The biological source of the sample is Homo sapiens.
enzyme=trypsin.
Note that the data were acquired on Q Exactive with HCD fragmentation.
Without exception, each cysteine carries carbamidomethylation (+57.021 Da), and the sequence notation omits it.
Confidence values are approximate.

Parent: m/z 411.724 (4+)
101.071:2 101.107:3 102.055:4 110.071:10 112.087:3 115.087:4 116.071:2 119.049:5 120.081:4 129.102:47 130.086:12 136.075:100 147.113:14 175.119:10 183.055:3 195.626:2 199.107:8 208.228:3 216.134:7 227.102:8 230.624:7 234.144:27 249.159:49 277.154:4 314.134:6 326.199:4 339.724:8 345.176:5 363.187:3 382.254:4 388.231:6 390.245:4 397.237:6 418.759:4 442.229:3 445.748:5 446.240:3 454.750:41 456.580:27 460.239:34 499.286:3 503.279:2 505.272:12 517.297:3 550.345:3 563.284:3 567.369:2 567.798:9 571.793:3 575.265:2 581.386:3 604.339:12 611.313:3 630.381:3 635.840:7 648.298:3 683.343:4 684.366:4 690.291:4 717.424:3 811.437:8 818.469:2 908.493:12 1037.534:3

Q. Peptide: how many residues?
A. 14 residues.

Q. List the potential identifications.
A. YLPKRPAKDDPESK
Posterior probability: 99%
Other possibilities: -

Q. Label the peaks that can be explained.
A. imm(K) at 101.107, imm(E) at 102.055, imm(R-NH3) at 112.087, y1-H2O at 129.102, y1-NH3 at 130.086, imm(Y) at 136.075, y1 at 147.113, internal PE-CO at 199.107, y2-H2O at 216.134, internal PE at 227.102, y4^2 at 230.624, y2 at 234.144, a2 at 249.159, b2 at 277.154, internal PES at 314.134, y3-H2O at 345.176, y3 at 363.187, internal PKR at 382.254, y4-H2O at 442.229, y12^3 at 456.580, y4 at 460.239, internal PKRPA at 550.345, y10-NH3^2 at 563.284, y10^2 at 571.793, y5 at 575.265, y11^2 at 635.840, y12^2 at 684.366, y6 at 690.291
Apparently also in the isolation window: KSTVTIVDSKR (3+, m/z 411.91): y1 at 175.119, y3 at 390.245, y4 at 505.272, b5 at 517.297, y5 at 604.339, b6 at 630.381, y6 at 717.424, y7 at 818.469